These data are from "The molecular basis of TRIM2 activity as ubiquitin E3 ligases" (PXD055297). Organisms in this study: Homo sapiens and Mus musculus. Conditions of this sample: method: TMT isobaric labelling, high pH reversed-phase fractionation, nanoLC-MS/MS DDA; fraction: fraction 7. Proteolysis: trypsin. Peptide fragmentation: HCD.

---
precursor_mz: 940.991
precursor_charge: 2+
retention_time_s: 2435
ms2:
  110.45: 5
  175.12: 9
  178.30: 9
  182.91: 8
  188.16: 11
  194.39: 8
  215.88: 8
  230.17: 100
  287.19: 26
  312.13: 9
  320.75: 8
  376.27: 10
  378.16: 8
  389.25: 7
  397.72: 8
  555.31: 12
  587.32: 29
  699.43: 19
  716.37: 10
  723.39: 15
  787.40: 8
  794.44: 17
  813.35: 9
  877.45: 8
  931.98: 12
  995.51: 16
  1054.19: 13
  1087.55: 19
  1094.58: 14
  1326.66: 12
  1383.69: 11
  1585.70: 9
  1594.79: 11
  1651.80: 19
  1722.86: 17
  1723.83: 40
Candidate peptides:
1) [+229.1629]-GPGGGPAASGGVAEGIANGR (weak)
2) [+229.1629]-GPGGGPAASGGVAEGLANGR (weak)
I/L variants: identical fragment masses.
Measured neutral mass: 1879.967 Da
Peak assignments, assuming the first: 230.17 = intact tag, 587.32 = y6, 287.19 = b1, 1087.55 = y12, 794.44 = b8, 995.51 = b11, 723.39 = b7, 1094.58 = b12, 931.98 = precursor-H2O 2+, 1326.66 = y15, 555.31 = b5, 1594.79 = y19, 1383.69 = y16, 716.37 = y7, 175.12 = y1, 787.40 = y8